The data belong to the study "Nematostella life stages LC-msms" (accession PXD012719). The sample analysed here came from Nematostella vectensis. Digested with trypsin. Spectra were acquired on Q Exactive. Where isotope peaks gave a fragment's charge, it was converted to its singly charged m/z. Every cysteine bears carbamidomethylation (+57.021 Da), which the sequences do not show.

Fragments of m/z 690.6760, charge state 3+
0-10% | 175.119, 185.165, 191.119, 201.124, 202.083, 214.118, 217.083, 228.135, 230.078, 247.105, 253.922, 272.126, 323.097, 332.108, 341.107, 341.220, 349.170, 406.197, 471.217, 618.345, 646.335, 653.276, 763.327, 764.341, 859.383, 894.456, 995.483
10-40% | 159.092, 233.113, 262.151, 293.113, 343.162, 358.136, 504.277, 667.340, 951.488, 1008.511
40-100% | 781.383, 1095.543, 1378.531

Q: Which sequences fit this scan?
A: DNQIYELVSGGLNYLESR 99%

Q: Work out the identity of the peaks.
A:
mz,ion
175.119,y1
202.083,a2
217.083,int. ES
228.135,int. LN
230.078,b2
262.151,y2
293.113,int. YE
341.107,b3-NH3
358.136,b3
406.197,int. IYE
471.217,b4
504.277,y4
667.340,y5
763.327,b6
781.383,y6
859.383,b7-NH3
951.488,y8
1008.511,y9
1095.543,y10

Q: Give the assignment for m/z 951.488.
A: m/z 951.488 represents y8, namely the last 8 residues (GLNYLESR), charge 1+.

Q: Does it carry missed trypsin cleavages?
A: Missed cleavages: none.